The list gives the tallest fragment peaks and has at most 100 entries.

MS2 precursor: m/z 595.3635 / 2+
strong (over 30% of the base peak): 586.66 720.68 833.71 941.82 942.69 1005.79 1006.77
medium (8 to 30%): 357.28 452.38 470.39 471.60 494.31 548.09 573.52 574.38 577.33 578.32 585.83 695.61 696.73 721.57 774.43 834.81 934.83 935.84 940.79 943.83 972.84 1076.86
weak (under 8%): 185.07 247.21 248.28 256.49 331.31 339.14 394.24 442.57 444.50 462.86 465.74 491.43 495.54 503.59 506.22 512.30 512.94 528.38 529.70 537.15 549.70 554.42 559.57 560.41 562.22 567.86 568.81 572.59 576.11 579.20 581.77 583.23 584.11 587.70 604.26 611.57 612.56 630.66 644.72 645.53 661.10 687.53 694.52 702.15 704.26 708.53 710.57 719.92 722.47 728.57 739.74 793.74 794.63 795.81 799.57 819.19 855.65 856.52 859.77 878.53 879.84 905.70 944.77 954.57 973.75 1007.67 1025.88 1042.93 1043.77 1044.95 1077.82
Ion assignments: y3 = 331.31, y4 = 444.50, y5 = 573.52, y6 = 720.68, y7 = 833.71, y8 = 934.83, y9 = 1005.79, y10 = 1076.86, b3 = 256.49, b4 = 357.28, b5 = 470.39, b8 = 859.77, b9 = 972.84, b10 = 1043.77, b5-18 = 452.38, b7-18 = 728.57, b10-18 = 1025.88, p-18^2 = 586.66, y6 M+1 = 721.57, y7 M+1 = 834.81, y8 M+1 = 935.84, b9 M+1 = 973.75, y9 M+1 = 1006.77, y10 M+1 = 1077.82
Possible peptides: {"IAATIFELIAK": 0.99}
Modified residues: none
Calculated monoisotopic mass: 1188.7118 Da
Intensity explained: 50%
Bond coverage: 10 of 10
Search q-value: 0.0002
Order not shown by the fragments: none

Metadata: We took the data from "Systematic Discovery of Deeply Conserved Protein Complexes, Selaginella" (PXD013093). Organism(s): Selaginella moellendorffii. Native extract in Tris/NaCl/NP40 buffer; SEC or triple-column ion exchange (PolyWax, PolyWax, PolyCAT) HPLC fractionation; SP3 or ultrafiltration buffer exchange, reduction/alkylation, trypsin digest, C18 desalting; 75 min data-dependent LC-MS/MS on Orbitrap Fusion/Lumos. Conditions of this sample: run type: fraction series; material: green tissue; extract: native protein extract, size exclusion chromatography; fraction: SEC fraction 12. The proteins underwent trypsin digestion. MS instrument: Orbitrap Fusion Lumos. Fragment m/z values are accurate only to about 0.5.